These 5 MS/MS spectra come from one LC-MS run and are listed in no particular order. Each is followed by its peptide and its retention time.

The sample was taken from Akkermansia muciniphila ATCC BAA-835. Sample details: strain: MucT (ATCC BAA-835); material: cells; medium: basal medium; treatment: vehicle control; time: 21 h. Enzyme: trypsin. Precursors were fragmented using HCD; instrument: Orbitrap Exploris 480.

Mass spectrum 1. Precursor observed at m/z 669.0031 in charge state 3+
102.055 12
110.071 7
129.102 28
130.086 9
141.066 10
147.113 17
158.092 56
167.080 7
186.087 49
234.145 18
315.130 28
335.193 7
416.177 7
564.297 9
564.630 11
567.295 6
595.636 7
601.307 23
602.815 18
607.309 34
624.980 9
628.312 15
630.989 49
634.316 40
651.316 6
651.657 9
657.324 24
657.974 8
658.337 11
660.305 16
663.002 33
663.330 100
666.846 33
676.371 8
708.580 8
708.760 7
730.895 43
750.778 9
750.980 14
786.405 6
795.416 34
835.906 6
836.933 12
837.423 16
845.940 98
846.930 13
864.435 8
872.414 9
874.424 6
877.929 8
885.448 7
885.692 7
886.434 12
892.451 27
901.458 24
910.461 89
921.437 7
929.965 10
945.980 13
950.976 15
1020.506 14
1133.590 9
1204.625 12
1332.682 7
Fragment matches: y1 147.113; y2 234.145; y3 335.193; y6 676.371; y8 892.451; y9 1020.506; y10 1133.590; y10++ 567.295; y11 1204.625; y11++ 602.815; y12 1332.682; y12++ 666.846; y13++ 730.895; y14++ 795.416; y15++ 845.940; y15+++ 564.297; y16++ 910.461; y16+++ 607.309; y17++ 945.980; y17+++ 630.989; b2 186.087; b3 315.130; b4 416.177; b8 872.414; b15++ 835.906; b16++ 886.434; y1-H2O 129.102; y1-NH3 130.086; y12-NH3++ 658.337; y14-H2O++ 786.405; y15-H2O++ 836.933; y15-NH3++ 837.423; y16-H2O++ 901.458; b17-NH3++ 921.437; a2 158.092; prec-H2O+++ 663.002; prec-NH3+++ 663.330; imm. E 102.055; y15+++ 13C 564.630
Peptide: NAETEKQALQSERNATSK, probability 99%
Elution time: 10.5 minutes

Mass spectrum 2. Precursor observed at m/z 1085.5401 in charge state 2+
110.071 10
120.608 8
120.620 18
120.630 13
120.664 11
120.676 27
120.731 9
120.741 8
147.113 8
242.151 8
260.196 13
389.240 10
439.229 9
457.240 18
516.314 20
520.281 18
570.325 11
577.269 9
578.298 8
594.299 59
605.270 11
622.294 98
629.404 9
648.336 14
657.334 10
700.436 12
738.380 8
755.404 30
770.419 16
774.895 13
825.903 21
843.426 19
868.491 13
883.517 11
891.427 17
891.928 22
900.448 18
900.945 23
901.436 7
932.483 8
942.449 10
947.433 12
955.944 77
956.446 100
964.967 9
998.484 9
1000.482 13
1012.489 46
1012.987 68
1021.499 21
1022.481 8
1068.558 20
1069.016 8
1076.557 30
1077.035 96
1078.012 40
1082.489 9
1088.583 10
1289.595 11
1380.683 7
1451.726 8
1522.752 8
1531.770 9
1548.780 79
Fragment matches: y1 147.113; y2 260.196; y3 389.240; y4 520.281; y5 648.336; y8 932.483; y9 1088.583; y11 1380.683; y12 1451.726; y13 1548.780; y13++ 774.895; y14++ 843.426; y15++ 900.448; y16++ 964.967; y17++ 1000.482; b3 242.151; b6 622.294; b10 1082.489; b14 1522.752; b15++ 825.903; b16++ 891.427; b17++ 955.944; b18++ 1012.489; y13-NH3 1531.770; y15-NH3++ 891.928; y16-NH3++ 956.446; b6-NH3 605.270; b17-NH3++ 947.433; a6 594.299; prec-NH3++ 1077.035; imm. H 110.071; y15++ 13C 900.945; b18++ 13C 1012.987
Peptide: GLAENHPAYERGNIQMELK, probability 99%
Elution time: 21.1 minutes

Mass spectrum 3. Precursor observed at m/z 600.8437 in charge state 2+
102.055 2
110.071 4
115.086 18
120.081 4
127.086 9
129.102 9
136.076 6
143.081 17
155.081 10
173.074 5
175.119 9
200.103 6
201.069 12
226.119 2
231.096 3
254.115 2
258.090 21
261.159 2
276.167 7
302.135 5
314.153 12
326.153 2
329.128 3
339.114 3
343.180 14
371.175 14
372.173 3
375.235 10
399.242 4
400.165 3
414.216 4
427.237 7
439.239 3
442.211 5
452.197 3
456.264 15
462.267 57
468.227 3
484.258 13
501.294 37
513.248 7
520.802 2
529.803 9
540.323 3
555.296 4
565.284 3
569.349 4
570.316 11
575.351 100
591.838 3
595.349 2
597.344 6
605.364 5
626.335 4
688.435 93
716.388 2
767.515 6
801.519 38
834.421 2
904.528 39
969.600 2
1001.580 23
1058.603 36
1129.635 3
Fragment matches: y1 175.119; y2 276.167; y3 375.235; y4 462.267; y5 575.351; y6 688.435; y7 801.519; y8 904.528; y9 1001.580; y9++ 501.294; y10 1058.603; y10++ 529.803; y11 1129.635; b2 143.081; b3 200.103; b5 400.165; b6 513.248; b7 626.335; y10-H2O++ 520.802; a2 115.086; prec-H2O++ 591.838; internal-GP-CO 127.086; internal-GP 155.081; internal-PC-CO 173.074; internal-PC 201.069; internal-AGP 226.119; internal-GPC 258.090; internal-PCL 314.153; internal-AGPC 329.128; internal-GPCL 371.175; internal-PCLL 427.237; internal-PCLLL 540.323
Peptide: AAGPCLLLSVTR, probability 99%
Elution time: 34.2 minutes

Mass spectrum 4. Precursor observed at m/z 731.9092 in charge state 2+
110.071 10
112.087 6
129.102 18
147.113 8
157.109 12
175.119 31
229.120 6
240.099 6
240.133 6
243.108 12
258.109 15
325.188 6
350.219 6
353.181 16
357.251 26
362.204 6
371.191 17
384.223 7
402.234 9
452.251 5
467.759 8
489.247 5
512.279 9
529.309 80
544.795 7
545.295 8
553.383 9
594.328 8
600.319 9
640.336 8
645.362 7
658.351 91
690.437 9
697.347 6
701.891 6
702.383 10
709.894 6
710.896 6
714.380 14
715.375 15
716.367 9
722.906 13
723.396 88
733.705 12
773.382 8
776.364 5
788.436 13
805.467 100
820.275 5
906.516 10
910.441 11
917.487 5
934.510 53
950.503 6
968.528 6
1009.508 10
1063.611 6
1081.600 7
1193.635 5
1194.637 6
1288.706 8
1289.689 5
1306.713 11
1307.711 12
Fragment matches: y1 175.119; y5 529.309; y6 658.351; y7 773.382; y8 910.441; y9 1009.508; y11 1193.635; y12 1306.713; b5 553.383; b6 690.437; b7 805.467; b8 934.510; b8++ 467.759; b10++ 544.795; b11++ 594.328; b12 1288.706; y1-H2O 157.109; y5-NH3 512.279; y6-H2O 640.336; y12-NH3 1289.689; b7-NH3 788.436; b8-NH3 917.487; a8 906.516; prec-H2O++ 722.906; prec-NH3++ 723.396; internal-IVH 350.219; imm. H 110.071; imm. R-NH3 112.087; b10++ 13C 545.295; y11 13C 1194.637; y12 13C 1307.711
Peptide: RIAIVHDEPGVTR, probability 99%
Elution time: 13.2 minutes

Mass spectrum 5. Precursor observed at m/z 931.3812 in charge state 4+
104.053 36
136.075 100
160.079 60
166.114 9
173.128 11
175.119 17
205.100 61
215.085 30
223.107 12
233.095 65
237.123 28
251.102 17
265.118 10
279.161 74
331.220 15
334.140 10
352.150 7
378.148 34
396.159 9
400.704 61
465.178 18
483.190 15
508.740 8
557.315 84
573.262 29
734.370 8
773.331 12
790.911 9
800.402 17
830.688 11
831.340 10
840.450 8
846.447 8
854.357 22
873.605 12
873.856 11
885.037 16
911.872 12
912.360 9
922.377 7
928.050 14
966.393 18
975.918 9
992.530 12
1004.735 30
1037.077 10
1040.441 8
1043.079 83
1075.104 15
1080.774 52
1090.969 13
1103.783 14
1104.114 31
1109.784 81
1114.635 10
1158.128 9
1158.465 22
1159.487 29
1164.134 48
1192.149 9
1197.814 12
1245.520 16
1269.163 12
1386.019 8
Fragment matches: y1 175.119; y2 331.220; y2++ 166.114; y4 557.315; y4++ 279.161; y7 800.402; y7++ 400.704; y9++ 508.740; y10++ 573.262; y15++ 854.357; y16++ 911.872; y17++ 975.918; y18++ 1040.441; y19++ 1090.969; y20++ 1159.487; y20+++ 773.331; y22++ 1245.520; y22+++ 830.688; y23+++ 885.037; y24+++ 928.050; y25+++ 966.393; y26+++ 1004.735; y27+++ 1043.079; y28+++ 1080.774; y29+++ 1109.784; y30+++ 1164.134; y31+++ 1197.814; b2 233.095; b3 396.159; b4 483.190; b2-H2O 215.085; b3-H2O 378.148; b4-H2O 465.178; a2 205.100; internal-YS-CO 223.107; internal-TY-CO 237.123; internal-YS 251.102; internal-TY 265.118; internal-TYS-H2O 334.140; internal-TYS 352.150; imm. M 104.053; imm. Y 136.075
Peptide: MTYSLDDDEYGDHTEKDMNMADETDGADPERR, probability 99%
Elution time: 23.6 minutes